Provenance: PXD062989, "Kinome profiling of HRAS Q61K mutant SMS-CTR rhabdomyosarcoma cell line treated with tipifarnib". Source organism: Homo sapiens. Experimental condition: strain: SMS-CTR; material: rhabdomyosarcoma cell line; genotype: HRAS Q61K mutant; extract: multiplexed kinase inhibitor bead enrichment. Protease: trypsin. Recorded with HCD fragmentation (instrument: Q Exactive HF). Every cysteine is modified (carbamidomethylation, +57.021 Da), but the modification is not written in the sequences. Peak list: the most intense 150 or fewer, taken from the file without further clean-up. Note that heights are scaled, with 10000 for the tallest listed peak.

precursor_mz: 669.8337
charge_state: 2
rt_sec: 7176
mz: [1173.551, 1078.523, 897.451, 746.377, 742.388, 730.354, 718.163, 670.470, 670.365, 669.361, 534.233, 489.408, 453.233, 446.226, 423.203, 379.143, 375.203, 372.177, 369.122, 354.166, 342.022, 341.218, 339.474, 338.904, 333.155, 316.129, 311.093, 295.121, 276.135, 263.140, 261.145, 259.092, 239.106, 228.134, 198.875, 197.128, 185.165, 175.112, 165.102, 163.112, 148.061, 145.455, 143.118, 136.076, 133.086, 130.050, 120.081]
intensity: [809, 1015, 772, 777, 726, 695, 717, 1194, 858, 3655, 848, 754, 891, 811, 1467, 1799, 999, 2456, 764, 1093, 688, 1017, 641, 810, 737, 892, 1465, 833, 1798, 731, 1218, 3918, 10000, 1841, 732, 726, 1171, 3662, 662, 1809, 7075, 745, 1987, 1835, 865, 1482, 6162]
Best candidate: EEIVQFFQGLE (prob. 99%)
Chemical formula: C62H91N13O20; Calculated mass: 1337.6503 Da; Mass error: +1.9 ppm; Intensity explained: 40%; Cleavages seen: 6 of 10; Protein: Heterogeneous nuclear ribonucleoprotein H3 (HNRNPH3, P31942); Protein positions: 30-40; Observed mass: 1337.653 Da; Residues whose order the peaks leave open: V4-F6, Q8-G9
Fragment ions:
ion	m/z
y1	148.061
imm. F	120.081
b2	259.092
b3	372.177
y1-H2O	130.050
internal QFF	423.203
y2	261.145
b3-H2O	354.166
internal IVQ	341.218
b9	1078.523
internal VQF	375.203
b4-H2O	453.233
y4	446.226
b6	746.377
internal FQG	333.155